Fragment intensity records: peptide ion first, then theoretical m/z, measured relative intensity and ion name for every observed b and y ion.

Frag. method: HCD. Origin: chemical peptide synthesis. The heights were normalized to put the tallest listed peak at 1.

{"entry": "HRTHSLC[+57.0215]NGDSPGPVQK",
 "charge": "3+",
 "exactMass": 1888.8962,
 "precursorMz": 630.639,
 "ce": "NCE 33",
 "peak_list": {"147.11": [0.355, "y(1)"], "266.64": [0.164, "b(4)^2+"], "275.17": [0.385, "y(2)"], "294.17": [0.247, "b(2)"], "310.16": [0.649, "b(5)^2+"], "313.19": [0.223, "y(6)^2+"], "356.70": [0.041, "y(7)^2+"], "366.70": [0.447, "b(6)^2+"], "374.24": [0.036, "y(3)"], "395.21": [0.061, "b(3)"], "446.71": [0.529, "b(7)^2+"], "471.29": [0.199, "y(4)"], "503.74": [0.466, "b(8)^2+"], "528.31": [0.222, "y(5)"], "532.27": [0.460, "b(4)"], "579.76": [0.078, "y(11)^2+"], "589.76": [0.816, "b(10)^2+"], "619.31": [0.455, "b(5)"], "625.37": [0.727, "y(6)"], "633.28": [0.542, "b(11)^2+"], "681.80": [0.053, "b(12)^2+"], "710.31": [1.000, "b(13)^2+"], "712.40": [0.610, "y(7)"], "732.39": [0.382, "b(6)"], "758.84": [0.160, "b(14)^2+"], "798.88": [0.056, "y(15)^2+"], "808.37": [0.375, "b(15)^2+"], "827.43": [0.167, "y(8)"], "872.40": [0.172, "b(16)^2+"], "876.93": [0.039, "y(16)^2+"], "884.45": [0.399, "y(9)"], "892.42": [0.055, "b(7)"], "998.49": [0.402, "y(10)"], "1006.46": [0.045, "b(8)"], "1063.48": [0.040, "b(9)"], "1158.52": [0.227, "y(11)"], "1178.51": [0.110, "b(10)"], "1265.54": [0.081, "b(11)"], "1271.60": [0.055, "y(12)"]}}

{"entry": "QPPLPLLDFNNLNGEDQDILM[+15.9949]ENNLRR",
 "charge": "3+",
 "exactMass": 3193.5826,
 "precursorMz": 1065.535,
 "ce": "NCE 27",
 "peak_list": {"175.12": [0.255, "y(1)"], "226.12": [0.065, "b(2)"], "531.28": [0.085, "y(8)^2+"], "587.82": [0.181, "y(9)^2+"], "709.36": [0.175, "y(11)^2+"], "916.93": [0.081, "y(15)^2+"], "948.47": [0.105, "y(7)"], "973.47": [0.081, "y(16)^2+"], "1030.49": [0.199, "y(17)^2+"], "1061.55": [0.176, "y(8)"], "1087.52": [0.151, "y(18)^2+"], "1161.05": [0.366, "y(19)^2+"], "1218.56": [0.451, "y(20)^2+"], "1275.11": [0.570, "y(21)^2+"], "1331.65": [0.124, "y(22)^2+"], "1380.17": [1.000, "y(23)^2+"], "1417.72": [0.090, "y(11)"], "1485.24": [0.729, "y(25)^2+"]}}

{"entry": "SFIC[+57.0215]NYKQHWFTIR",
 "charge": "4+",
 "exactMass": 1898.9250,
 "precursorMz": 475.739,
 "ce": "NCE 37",
 "peak_list": {"175.12": [0.578, "y(1)"], "235.11": [0.220, "b(2)"], "288.20": [0.132, "y(2)"], "389.25": [0.398, "y(3)"], "430.23": [0.135, "y(6)^2+"], "494.26": [0.021, "y(7)^2+"], "536.32": [1.000, "y(4)"], "558.31": [0.184, "y(8)^2+"], "639.84": [0.160, "y(9)^2+"], "696.86": [0.188, "y(10)^2+"], "722.40": [0.851, "y(5)"], "776.88": [0.328, "y(11)^2+"], "859.46": [0.702, "y(6)"], "987.52": [0.486, "y(7)"], "1115.61": [0.158, "y(8)"], "1278.67": [0.059, "y(9)"]}}